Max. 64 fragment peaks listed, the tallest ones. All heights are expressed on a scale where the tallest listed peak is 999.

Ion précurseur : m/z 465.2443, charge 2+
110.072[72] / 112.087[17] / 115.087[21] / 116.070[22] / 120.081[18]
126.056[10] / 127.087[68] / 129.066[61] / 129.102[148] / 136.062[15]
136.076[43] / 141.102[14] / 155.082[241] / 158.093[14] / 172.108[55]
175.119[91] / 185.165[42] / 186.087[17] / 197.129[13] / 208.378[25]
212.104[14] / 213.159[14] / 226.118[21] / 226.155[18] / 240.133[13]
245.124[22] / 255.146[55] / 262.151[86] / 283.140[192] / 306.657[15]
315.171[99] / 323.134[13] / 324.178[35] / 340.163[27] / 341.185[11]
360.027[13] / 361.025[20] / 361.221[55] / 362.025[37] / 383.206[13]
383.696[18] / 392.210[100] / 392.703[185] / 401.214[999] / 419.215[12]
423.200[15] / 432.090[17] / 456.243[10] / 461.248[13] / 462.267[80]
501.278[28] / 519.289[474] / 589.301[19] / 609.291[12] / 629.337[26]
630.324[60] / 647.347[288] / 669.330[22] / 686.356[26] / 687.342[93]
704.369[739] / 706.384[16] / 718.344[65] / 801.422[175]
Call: GAPGQGTVSR [99%]
Modifications: none
Calculated mass: 928.4726 Da
Precursor error: +1.5 ppm
Explained intensity: 83%
Backbone bonds with an ion: 8 of 9
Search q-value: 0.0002
Order not shown by the fragments: G1-A2
Peak annotations:
immonium R-NH3	112.09
internal PG-CO	127.09
b2	129.07
internal PG	155.08
y1-NH3	158.09
y1	175.12
internal GQ	186.09
b3	226.12
y2-NH3	245.12
a4	255.15
y2	262.15
b4	283.14
y6-H2O^2	315.17
y6^2	324.18
internal PGQG	340.16
y3	361.22
y8-H2O^2	392.21
y8-NH3^2	392.70
y8^2	401.21
precursor-H2O^2	456.24
y4	462.27
y5-H2O	501.28
y5	519.29
y6-H2O	629.34
y6-NH3	630.32
y6	647.35
y7-H2O	686.36
y7-NH3	687.34
y7	704.37
y8	801.42

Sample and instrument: The peptides come from proteins digested with trypsin. MS2 spectra: HCD, acquired on Q Exactive.